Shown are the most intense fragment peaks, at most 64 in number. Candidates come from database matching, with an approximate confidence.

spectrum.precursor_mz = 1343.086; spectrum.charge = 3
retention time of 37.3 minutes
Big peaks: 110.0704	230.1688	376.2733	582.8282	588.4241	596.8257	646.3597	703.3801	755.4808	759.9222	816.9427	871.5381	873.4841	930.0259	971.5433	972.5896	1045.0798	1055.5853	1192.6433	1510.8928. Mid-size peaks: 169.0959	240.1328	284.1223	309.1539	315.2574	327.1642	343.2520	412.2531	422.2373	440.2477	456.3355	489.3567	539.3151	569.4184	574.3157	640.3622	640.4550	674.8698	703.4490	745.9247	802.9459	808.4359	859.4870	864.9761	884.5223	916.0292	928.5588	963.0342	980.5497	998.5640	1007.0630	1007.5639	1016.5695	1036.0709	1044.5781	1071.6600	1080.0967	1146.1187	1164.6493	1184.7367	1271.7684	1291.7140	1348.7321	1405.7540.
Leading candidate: [TMT6plex]-LLLADENGHVGGINLLTAGAMAGVPAASLVTPADVIK[TMT6plex] - 99%
Molecular formula: C174[13C]8H306N44[15N]2O53S | Monoisotopic mass: 4026.2593 Da | Bonds covered: 29 of 36 | Precursor neutral mass: 4026.236 Da | Order not shown by the fragments: A18-G19, M21-V24, P25-A27, P32-A33
Peak labels: y6 at 871.5381; b14++ at 816.9427; b15++ at 873.4841; b9++ at 596.8257; y13 at 1510.8928; y7 at 972.5896; y3 at 588.4241; y1 at 376.2733; b9 at 1192.6433; b8 at 1055.5853; b12++ at 703.3801; b5 at 755.4808; b19++ iso1 at 1045.0798; intact tag at 230.1688; imm. H at 110.0704; b16++ at 930.0259; b10++ at 646.3597; b13++ at 759.9222; b17-H2O++ at 971.5433; y2 at 489.3567; b2 at 456.3355; b19++ at 1044.5781; b1 at 343.2520; b3 at 569.4184; b10 at 1291.7140; y8 at 1071.6600; b20++ at 1080.0967; b11++ at 674.8698; b7 at 998.5640; a9 at 1164.6493; int. PAA at 240.1328; int. PAASL at 440.2477; y4 at 703.4490; b6 at 884.5223; b4 at 640.4550; int. PAAS at 327.1642; b18-NH3++ at 1007.5639; y10 at 1271.7684; b17++ at 980.5497; int. PA at 169.0959; int. PAASLV at 539.3151; b15-NH3++ at 864.9761; b18-H2O++ at 1007.0630; y9 at 1184.7367; b14-NH3++ at 808.4359; a1 at 315.2574; b19-NH3++ at 1036.0709; int. PAD at 284.1223; b12 at 1405.7540; b11 at 1348.7321

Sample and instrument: Digest: trypsin. MS2 fragmentation method: HCD.